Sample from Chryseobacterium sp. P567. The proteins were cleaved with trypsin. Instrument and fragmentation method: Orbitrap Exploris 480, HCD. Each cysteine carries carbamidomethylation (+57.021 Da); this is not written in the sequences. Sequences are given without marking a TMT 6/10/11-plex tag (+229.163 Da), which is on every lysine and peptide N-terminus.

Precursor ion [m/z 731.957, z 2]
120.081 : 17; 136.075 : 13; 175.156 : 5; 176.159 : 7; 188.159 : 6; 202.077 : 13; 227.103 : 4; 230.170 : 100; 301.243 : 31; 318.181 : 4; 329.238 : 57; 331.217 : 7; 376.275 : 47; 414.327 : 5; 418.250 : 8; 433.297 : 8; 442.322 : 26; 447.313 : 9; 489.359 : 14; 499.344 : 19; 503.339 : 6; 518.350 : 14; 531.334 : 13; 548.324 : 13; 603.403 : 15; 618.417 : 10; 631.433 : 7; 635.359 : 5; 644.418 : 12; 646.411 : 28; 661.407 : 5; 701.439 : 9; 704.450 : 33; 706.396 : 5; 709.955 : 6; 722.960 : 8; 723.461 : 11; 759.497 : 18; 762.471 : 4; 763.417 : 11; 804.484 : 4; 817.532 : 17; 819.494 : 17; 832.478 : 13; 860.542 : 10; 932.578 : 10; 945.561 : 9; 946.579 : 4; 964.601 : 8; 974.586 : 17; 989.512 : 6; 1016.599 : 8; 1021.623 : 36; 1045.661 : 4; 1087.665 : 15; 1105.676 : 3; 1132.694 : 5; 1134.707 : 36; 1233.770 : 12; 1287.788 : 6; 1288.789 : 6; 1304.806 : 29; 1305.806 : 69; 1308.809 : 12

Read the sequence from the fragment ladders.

Precursor neutral mass is 1461.899 Da (m/z 731.957, charge state 2+).

y ions, from the C-terminus, starting at water plus a proton (19.018):
y1 376.275: +357.257 = K(+229.16)
y2 447.313: +71.038 = A
y3 518.350: +71.037 = A
y4 631.433: +113.083 = L/I
y5 762.471: +131.038 = M
y6 819.494: +57.023 = G
y7 932.578: +113.084 = L/I
y8 1045.661: +113.083 = L/I
y9 1132.694: +87.033 = S
From the end of the y ladder to the whole peptide (MH+): 330.21 = T with the terminal +229.16

Series: b; read from: N-terminus; start: a proton (1.007):
b1 331.217: +330.210 = T with the terminal +229.16
b2 418.250: +87.033 = S
b3 531.334: +113.084 = L/I
b4 644.418: +113.084 = L/I
b5 701.439: +57.021 = G
b6 832.478: +131.039 = M
b7 945.561: +113.083 = L/I
b8 1016.599: +71.038 = A
Last b ion to MH+ minus water: 428.30 = a gap that may be A + K(+229.16) (this step gives no order)

The sequence assigned to this spectrum is TSLLGMIAAK, and its computed mass is 1461.899 Da. These steps cannot tell L from I.

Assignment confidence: 99%
Marked peaks: 230.170 intact tag | 331.217 b1 | 376.275 y1 | 418.250 b2 | 447.313 y2 | 503.339 a3 | 518.350 y3 | 531.334 b3 | 631.433 y4 | 644.418 b4 | 701.439 b5 | 762.471 y5 | 804.484 a6 | 819.494 y6 | 832.478 b6 | 932.578 y7 | 945.561 b7 | 1016.599 b8 | 1045.661 y8 | 1132.694 y9